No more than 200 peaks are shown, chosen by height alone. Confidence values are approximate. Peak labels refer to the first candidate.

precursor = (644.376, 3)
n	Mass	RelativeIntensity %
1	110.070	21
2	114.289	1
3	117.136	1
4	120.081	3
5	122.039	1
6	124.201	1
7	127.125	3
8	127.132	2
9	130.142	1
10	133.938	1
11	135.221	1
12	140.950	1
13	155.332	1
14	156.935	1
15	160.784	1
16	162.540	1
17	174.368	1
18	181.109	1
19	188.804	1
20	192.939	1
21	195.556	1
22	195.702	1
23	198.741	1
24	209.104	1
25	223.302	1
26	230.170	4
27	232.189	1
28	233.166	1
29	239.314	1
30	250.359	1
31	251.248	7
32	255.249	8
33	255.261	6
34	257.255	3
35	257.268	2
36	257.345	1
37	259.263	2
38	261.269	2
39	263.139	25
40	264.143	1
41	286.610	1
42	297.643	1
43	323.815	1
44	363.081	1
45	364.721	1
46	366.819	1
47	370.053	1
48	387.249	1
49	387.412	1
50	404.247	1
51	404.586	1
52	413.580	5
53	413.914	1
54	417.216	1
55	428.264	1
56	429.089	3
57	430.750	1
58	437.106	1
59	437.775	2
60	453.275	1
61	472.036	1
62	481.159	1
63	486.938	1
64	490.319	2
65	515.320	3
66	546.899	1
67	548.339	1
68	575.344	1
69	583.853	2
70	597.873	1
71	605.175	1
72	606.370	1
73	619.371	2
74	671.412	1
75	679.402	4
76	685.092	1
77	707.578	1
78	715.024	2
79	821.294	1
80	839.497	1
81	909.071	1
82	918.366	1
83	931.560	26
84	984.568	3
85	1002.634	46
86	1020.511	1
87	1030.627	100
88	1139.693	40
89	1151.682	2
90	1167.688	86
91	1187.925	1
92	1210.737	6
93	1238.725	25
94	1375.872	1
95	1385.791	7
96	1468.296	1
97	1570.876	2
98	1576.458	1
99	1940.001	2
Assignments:
263.139  y2 +PF
387.249  b3 2+ +(+229.16)-GK(+229.16)E
437.775  b4 2+ +T
931.560  b5 +G
1030.627  b6 +V
1167.688  b7 +H
1238.725  b8 +A
1385.791  b9 +F
575.344  b7-H2O 2+
1002.634  a6
1139.693  a7
1210.737  a8
181.109  internal-HA-CO
209.104  internal-HA
110.070  Imm-H
120.081  Imm-F
230.170  tag ion
127.125  tag reporter
127.132  tag reporter
130.142  tag reporter
264.143  y2 13C
Likeliest peptide: (+229.16)-GK(+229.16)ETGVHAFLGIPF
Probability correct: 0.99
Mods: a TMT 6/10/11-plex tag on the N-terminus and a TMT 6/10/11-plex tag on K2 | Formula: C86[13C]8H145N19[15N]2O22 | Theoretical neutral mass: 1930.1082 Da | Explained intensity: 78% | Precursor neutral mass: 1930.106 Da | Residues whose order the peaks leave open: G1-E3, L10-I12, P13-F14

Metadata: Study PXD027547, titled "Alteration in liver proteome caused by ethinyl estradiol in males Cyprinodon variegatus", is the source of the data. Organism of origin: Cyprinodon variegatus. The sample: run type: fraction series; material: liver; sex: male; TMT mix: 5 ethinyl estradiol 100 ng/L pools and 5 solvent control (DMSO) pools; time: 7 days exposure. Digest: trypsin. The instrument used was LTQ Orbitrap Elite.